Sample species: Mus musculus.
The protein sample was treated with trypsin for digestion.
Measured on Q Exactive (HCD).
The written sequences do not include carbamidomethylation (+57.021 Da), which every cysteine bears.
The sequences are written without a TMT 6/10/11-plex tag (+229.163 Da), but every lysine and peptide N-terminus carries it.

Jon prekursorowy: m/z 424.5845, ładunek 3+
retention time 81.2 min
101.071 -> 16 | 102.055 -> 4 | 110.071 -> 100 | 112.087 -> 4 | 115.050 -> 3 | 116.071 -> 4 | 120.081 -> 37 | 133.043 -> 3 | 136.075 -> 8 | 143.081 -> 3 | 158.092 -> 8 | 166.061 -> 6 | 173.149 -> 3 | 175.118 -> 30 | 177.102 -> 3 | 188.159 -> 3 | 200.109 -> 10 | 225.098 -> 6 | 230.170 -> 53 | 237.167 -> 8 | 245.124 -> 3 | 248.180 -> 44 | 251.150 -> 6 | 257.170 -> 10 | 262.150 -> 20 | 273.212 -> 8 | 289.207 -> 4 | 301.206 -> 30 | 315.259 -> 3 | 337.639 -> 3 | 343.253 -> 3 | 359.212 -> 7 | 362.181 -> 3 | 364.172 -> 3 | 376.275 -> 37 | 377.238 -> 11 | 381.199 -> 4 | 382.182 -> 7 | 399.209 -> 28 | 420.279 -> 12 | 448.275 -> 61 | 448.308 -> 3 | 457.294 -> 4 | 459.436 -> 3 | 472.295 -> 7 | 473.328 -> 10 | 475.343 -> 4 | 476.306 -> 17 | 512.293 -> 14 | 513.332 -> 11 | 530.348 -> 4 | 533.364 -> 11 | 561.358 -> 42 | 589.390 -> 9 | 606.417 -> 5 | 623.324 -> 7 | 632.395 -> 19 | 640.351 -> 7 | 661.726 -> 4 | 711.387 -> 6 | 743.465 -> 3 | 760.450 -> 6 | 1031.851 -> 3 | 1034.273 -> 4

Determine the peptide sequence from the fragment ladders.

Since the precursor at m/z 424.5845 has charge 3+, its neutral mass is 1270.732 Da.

y series, C-terminal residue first, counted from water plus a proton (19.018):
y1 175.118: +156.100 = R
y2 262.150: +87.032 = S
y3 399.209: +137.059 = H
y4 512.293: +113.084 = L/I
y5 640.351: +128.058 = Q
y6 711.387: +71.036 = A
Intact peptide (MH+) less the final y ion: 560.35 = a gap, left open

b ions: N-terminus first, starting mass one proton (1.007):
b1 301.206: +300.199 = A with the terminal +229.16
b2 448.275: +147.069 = F
b3 561.358: +113.083 = L/I
b4 632.395: +71.037 = A
b5 760.450: +128.055 = Q

Answer: the peptide is AFLAQIHSR, with calculated mass 1270.735 Da. The ladders do not distinguish L from I.

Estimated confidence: confident
Peak assignments: imm Q 101.071; imm H 110.071; imm R-NH3 112.087; imm F 120.081; y1-NH3 158.092; y1 175.118; y3 2+ 200.109; internal HS 225.098; cleaved tag 230.170; y2-NH3 245.124; internal IH 251.150; y2 262.150; a1 273.212; b1 301.206; y3-H2O 381.199; y3-NH3 382.182; y3 399.209; a2 420.279; b2 448.275; y4 512.293; a3 533.364; b3 561.358; y5-NH3 623.324; b4 632.395; y5 640.351; y6 711.387; b5 760.450